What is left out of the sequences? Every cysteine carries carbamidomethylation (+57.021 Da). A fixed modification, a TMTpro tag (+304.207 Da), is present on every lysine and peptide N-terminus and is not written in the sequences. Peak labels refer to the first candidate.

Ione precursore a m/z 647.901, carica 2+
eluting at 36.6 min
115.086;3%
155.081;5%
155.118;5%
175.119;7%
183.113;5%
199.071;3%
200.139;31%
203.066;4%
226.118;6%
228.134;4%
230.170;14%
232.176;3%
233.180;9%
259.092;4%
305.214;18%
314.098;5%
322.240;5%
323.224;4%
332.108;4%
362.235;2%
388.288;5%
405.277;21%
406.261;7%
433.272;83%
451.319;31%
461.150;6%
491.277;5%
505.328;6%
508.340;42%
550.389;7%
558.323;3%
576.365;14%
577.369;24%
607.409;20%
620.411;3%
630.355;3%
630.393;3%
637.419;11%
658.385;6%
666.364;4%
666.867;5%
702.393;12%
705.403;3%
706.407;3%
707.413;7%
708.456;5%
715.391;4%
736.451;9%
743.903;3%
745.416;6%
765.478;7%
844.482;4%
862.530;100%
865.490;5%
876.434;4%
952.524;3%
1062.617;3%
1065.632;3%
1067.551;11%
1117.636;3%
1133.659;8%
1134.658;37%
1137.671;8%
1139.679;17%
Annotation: 451.32 -> y1 +K | 550.39 -> y2 +V | 637.42 -> y3 +S | 708.46 -> y4 +A | 765.48 -> y5 +G | 862.53 -> y6 +P | 433.27 -> b1 +Q | 658.39 -> b4 +PGA | 745.42 -> b5 +S | 844.48 -> b6 +V | 405.28 -> a1 | 630.39 -> a4 | 226.12 -> int. PGA | 305.21 -> whole tag
ID: QPGASVK [very high, 99%]
Modifications: only the fixed ones; Matched intensity: 43%; Taxon: Homo sapiens

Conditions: Sampled organism(s): Homo sapiens. The peptides come from proteins digested with trypsin. The instrument was Orbitrap Exploris 480, and the fragmentation method was HCD.